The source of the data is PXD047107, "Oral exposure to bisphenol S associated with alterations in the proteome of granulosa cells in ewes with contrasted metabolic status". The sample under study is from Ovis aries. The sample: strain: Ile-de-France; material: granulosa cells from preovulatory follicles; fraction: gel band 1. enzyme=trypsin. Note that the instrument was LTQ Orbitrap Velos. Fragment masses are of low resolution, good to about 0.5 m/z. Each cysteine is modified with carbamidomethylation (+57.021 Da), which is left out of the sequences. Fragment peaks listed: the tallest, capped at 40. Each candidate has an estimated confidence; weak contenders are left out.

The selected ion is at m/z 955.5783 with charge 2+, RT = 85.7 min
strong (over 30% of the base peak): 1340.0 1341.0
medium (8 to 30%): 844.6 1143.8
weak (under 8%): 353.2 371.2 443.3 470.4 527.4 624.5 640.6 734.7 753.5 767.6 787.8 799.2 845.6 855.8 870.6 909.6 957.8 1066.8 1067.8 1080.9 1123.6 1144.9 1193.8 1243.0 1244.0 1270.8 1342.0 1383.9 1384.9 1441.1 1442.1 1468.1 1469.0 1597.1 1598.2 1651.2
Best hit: TVIEKPVWLGFLGPIIK
Confidence: high
Mods: none
Theoretical neutral mass: 1909.1441 Da
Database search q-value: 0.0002
Observed mass: 1909.142 Da
Order not shown by the fragments: T1-V2, P14-I15, I16-K17
Peak annotations: 1340.0 -> y12 | 1341.0 -> y12 isotope | 844.6 -> y8 | 1143.8 -> y10 | 527.4 -> y5 | 845.6 -> y8 isotope | 443.3 -> b4 | 855.8 -> y15^2 | 1066.8 -> b9 | 1468.1 -> y13 | 1144.9 -> y10 isotope | 734.7 -> y13^2 | 470.4 -> y4 | 767.6 -> b7 | 1383.9 -> b12 | 787.8 -> y7 | 1441.1 -> b13 | 1270.8 -> b11 | 1597.1 -> y14 | 1469.0 -> y13 isotope | 1598.2 -> y14 isotope | 1243.0 -> y11 | 1384.9 -> b12 isotope | 1651.2 -> b15 | 1067.8 -> b9 isotope | 957.8 -> y9 | 1442.1 -> b13 isotope | 1244.0 -> y11 isotope